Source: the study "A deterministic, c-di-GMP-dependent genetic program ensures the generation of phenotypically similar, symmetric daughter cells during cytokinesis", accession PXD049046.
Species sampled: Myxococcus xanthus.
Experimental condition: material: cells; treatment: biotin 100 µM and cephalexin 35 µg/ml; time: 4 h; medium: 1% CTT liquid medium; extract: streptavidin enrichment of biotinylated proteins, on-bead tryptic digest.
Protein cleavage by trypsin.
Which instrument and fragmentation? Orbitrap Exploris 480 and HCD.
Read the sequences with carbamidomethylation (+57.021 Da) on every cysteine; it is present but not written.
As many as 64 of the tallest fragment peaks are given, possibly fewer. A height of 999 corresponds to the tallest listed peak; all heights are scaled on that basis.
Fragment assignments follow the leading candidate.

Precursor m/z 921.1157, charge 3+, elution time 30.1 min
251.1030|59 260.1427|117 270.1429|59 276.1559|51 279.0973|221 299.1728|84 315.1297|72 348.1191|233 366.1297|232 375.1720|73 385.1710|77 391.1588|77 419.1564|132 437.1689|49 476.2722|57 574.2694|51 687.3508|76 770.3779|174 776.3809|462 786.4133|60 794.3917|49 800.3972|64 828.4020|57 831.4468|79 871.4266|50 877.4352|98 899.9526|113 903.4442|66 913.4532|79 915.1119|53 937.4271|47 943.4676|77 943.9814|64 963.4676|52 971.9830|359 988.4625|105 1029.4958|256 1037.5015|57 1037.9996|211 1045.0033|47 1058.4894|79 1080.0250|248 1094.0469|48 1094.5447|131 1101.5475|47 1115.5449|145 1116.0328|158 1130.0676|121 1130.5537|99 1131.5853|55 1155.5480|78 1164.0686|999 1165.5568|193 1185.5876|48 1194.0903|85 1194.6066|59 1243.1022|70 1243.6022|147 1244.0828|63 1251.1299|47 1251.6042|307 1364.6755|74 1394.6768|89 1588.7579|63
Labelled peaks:
276.1559 → y2
476.2722 → y4
1394.6768 → y12
1588.7579 → y14
988.4625 → y17(2+)
1037.9996 → y18(2+)
1094.5447 → y19(2+)
1130.0676 → y20(2+)
1194.0903 → y21(2+)
1251.6042 → y22(2+)
877.4352 → y23(3+)
260.1427 → b2
375.1720 → b3
574.2694 → b5
687.3508 → b6
786.4133 → b7
937.4271 → b16(2+)
1058.4894 → b18(2+)
1243.6022 → b22(2+)
1115.5449 → y10-NH3
1029.4958 → y18-NH3(2+)
1185.5876 → y21-NH3(2+)
1243.1022 → y22-NH3(2+)
1155.5480 → b10-H2O
915.1119 → precursor-H2O(3+)
315.1297 → int. DQA
Match: MKDQAIVCNIGHFDN(deam)EIEVASLEK
Confidence: weak
Competing matches: MKDQAIVCN(deam)IGHFDNEIEVASLEK (very weak)
Positional isomers that this scan does not fully resolve.